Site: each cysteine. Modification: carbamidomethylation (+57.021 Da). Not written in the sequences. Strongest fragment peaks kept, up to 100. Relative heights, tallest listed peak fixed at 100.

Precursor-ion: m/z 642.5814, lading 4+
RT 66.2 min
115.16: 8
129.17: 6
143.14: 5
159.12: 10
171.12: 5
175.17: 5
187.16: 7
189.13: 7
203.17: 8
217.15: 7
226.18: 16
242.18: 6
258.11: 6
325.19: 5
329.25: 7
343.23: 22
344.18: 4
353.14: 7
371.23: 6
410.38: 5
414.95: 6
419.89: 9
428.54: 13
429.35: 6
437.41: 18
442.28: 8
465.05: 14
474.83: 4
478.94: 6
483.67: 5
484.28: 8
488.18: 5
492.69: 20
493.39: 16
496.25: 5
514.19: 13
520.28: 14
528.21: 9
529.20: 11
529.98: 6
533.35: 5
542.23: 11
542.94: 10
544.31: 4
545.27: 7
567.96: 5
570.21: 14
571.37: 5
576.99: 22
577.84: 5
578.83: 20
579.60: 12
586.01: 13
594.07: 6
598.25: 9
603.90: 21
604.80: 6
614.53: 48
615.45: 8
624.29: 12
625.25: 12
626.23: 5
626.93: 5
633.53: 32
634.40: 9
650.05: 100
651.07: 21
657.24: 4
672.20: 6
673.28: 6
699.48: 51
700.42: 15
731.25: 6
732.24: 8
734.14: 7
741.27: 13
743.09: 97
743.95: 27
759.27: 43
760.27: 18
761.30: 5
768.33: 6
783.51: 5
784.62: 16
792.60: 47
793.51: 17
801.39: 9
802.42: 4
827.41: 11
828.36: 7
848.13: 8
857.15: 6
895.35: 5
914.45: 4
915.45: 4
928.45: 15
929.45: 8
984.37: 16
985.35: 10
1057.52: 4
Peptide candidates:
1) SEDRPSSPQVSVAAVETKEQVPAR (0.99)
Chemical formula: C107H179N33O40; Theoretical neutral mass: 2566.2987 Da; Cleavages seen: 17 of 23; Neutral mass: 2566.296 Da
Assigned peaks: 175.17 -> y1, 343.23 -> y3, 442.28 -> y4, 570.21 -> y5, 827.41 -> y7, 928.45 -> y8, 1057.52 -> y9, 578.83 -> y10^2, 614.53 -> y11^2, 650.05 -> y12^2, 743.09 -> y14^2, 792.60 -> y15^2, 603.90 -> y17^3, 217.15 -> b2, 488.18 -> b4, 672.20 -> b6, 759.27 -> b7, 984.37 -> b9, 492.69 -> b9^2, 542.23 -> b10^2, 586.01 -> b11^2, 325.19 -> y3-H2O, 741.27 -> b7-H2O, 189.13 -> a2, 699.48 -> y13^2 or y6, 571.37 -> y5+i, 760.27 -> b7+i, 929.45 -> y8+i, 985.35 -> b9+i

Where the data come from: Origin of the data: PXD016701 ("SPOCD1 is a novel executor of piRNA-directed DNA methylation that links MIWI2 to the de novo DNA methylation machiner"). Sample origin: Mus musculus. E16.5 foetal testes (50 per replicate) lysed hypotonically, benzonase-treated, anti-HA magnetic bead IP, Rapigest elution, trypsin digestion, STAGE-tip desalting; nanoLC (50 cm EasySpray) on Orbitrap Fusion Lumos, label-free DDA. Conditions of this sample: material: foetal testis; time: embryonic day 16.5; genotype: Spocd1 HA-tagged (Spocd1HA/+); treatment: benzonase; extract: anti-HA immunoprecipitation. Protease used: trypsin. The instrument was Orbitrap Fusion Lumos, and the fragmentation method was HCD. Fragment m/z values are accurate only to about 0.5.